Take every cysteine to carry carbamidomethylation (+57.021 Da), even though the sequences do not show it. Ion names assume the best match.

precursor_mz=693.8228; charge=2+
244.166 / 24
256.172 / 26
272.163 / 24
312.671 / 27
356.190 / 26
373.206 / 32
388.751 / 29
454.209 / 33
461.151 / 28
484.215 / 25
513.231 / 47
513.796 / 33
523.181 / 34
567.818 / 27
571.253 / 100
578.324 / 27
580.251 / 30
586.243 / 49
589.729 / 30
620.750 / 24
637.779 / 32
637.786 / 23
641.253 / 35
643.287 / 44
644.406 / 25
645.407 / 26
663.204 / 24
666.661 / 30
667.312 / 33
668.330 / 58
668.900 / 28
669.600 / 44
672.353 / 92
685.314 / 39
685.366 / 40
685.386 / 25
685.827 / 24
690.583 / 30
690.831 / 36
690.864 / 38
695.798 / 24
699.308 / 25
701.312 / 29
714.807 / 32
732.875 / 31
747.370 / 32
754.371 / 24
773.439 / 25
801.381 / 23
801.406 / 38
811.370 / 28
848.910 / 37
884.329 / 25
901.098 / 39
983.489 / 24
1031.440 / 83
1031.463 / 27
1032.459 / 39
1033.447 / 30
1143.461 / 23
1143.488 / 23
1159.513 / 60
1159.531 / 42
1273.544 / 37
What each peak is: 244.166 [y2], 356.190 [b3], 373.206 [y3], 571.253 [y10-H2O²⁺], 580.251 [y10²⁺], 586.243 [b5], 672.353 [y6], 685.314 [precursor-NH3²⁺], 801.406 [y7], 884.329 [b8-NH3], 1031.463 [y9], 1143.488 [b10], 1159.513 [y10], 1273.544 [y11]
Candidates:
#1 INQDDEGEIEPK [99%]
Modifications: none; Molecular formula: C57H91N15O25; Theoretical neutral mass: 1385.6311 Da; Mass error: -0.0 ppm; Intensity explained: 27%; Cleavages seen: 7 of 11; From protein: Uncharacterized protein (NEF87_000856, A0ABY6HMD1); Residues: 12-23

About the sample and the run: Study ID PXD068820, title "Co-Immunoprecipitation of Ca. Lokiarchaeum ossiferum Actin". Source organism: Candidatus Lokiarchaeum ossiferum. The sample: material: formaldehyde-crosslinked cell lysate; treatment: IgG beads (control); extract: immunoprecipitation, on-bead digest. Digestion: trypsin. The data come from timsTOF HT.